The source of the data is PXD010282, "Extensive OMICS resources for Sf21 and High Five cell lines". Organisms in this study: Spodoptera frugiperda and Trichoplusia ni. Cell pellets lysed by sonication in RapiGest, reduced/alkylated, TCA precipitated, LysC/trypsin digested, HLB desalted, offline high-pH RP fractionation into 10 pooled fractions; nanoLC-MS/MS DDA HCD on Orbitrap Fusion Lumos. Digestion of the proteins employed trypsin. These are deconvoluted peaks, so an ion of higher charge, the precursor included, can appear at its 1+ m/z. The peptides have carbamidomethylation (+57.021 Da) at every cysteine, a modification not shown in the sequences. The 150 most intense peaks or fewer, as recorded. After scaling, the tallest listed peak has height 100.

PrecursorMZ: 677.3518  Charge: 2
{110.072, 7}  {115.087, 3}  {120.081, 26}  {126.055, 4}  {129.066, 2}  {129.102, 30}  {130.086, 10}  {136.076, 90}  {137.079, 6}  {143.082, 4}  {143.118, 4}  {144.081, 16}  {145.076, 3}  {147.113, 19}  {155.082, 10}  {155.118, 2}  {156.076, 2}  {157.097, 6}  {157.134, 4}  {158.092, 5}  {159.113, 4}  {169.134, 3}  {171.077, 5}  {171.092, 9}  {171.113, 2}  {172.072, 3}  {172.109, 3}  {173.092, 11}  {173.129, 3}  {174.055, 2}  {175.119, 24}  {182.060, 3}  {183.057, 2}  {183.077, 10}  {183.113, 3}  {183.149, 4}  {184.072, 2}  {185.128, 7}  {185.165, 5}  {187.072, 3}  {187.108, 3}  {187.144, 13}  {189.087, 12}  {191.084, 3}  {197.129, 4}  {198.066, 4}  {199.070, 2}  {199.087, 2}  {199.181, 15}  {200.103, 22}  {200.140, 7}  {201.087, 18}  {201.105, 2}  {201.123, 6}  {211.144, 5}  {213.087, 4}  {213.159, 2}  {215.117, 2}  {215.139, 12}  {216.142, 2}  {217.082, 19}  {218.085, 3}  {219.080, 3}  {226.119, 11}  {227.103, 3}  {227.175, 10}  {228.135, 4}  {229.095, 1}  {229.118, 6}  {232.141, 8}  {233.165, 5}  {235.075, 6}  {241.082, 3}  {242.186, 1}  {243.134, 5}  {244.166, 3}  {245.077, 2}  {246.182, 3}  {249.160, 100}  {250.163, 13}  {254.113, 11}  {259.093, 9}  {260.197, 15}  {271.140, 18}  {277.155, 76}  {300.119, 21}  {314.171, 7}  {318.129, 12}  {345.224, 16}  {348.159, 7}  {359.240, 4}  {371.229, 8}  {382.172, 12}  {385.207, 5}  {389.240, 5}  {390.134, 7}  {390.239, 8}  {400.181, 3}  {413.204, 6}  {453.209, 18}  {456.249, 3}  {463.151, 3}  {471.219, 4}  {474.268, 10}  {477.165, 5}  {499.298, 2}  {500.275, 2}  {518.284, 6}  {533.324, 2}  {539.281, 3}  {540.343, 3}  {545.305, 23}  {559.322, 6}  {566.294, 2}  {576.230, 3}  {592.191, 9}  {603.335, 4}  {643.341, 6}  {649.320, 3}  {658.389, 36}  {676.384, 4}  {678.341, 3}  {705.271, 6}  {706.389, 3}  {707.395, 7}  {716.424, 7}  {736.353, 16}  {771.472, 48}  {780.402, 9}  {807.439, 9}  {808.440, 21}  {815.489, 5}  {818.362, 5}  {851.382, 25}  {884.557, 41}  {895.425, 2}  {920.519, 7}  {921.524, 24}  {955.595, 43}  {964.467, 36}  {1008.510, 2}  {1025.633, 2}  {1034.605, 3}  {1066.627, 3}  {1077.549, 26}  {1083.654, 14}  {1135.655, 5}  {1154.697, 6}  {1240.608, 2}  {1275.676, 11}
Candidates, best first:
#1 LYILDSMEEIK - confident
Mods: none | Backbone bonds with an ion: 10 of 10 | Precursor neutral mass: 1352.689 Da | Order not fixed by the main ion series: none
Annotation:
129.10	y1-H2O
130.09	y1-NH3
136.08	Imm-Y
137.08	Imm-Y+i
147.11	y1
242.19	y2-H2O
249.16	a2
250.16	a2+i
260.20	y2
277.16	b2
371.23	y3-H2O
389.24	y3
390.13	int(MEE)
390.24	b3
463.15	int(DSME)
477.17	int(SMEE)
500.28	y4-H2O
518.28	y4
539.28	y9(2+)
649.32	y5
736.35	y6
851.38	y7
964.47	y8
1077.55	y9
1240.61	y10